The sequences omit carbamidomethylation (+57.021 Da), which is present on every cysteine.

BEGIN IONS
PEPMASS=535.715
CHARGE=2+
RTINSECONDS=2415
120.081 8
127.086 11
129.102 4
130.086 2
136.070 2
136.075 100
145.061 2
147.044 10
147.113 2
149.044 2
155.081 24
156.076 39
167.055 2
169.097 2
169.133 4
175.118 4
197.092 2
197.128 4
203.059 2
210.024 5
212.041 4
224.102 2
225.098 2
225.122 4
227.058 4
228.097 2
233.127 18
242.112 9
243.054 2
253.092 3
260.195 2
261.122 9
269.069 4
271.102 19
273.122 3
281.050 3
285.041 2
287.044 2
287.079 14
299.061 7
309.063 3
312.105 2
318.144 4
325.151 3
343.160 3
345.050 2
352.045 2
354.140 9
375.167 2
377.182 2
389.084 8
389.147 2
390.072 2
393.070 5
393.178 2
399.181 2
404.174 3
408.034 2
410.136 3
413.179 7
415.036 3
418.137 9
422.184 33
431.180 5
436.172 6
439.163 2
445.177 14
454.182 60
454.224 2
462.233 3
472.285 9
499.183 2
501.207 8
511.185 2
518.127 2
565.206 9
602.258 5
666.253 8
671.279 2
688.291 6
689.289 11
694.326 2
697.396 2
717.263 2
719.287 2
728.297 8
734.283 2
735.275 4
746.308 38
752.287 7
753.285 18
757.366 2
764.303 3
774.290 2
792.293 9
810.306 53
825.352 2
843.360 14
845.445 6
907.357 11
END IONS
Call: YPGSTFM[Oxidation]DH
Probability correct: 99%
Formula: C47H63N11O16S; Protein match: ATP-citrate synthase (ACLY, P53396); Protein positions: 692-700; Observed mass: 1069.415 Da
Identified fragments:
136.075,immonium Y
454.182,y8++
810.306,y7+
156.076,y1+
746.308,y7-CH4SO+
422.184,y8-CH4SO++
155.081,int(PG)
271.102,y2+
753.285,y6+
233.127,a2+
445.177,y8-H2O++
843.360,y8-CH4SO+
689.289,y6-CH4SO+
907.357,y8+
127.086,int(PG-CO)
261.122,b2+
354.140,y3-CH4SO+
565.206,y4+
418.137,y3+
242.112,int(PGS)
792.293,y7-H2O+
501.207,y4-CH4SO+
666.253,y5+
120.081,immonium F
602.258,y5-CH4SO+
318.144,b3+
735.275,y6-H2O+
253.092,y2-H2O+
343.160,int(PGST)
410.136,int(FM[Oxidation]D)
224.102,int(PGS-H2O)
511.185,int(TFM[Oxidation]D)
145.061,int(GS)
393.178,int(GSTF)

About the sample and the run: Species of origin: Homo sapiens. Conditions of this sample: strain: hTERT ipn02.3 2lambda Schwann cell line; material: cultured Schwann cells; genotype: NF2 knockout; clone: NF2 knockout clone 3; medium: DMEM with 10% fetal bovine serum; extract: multiplexed kinase inhibitor bead (MIB) enrichment. enzyme=trypsin. How were the spectra acquired? On Q Exactive HF, using HCD.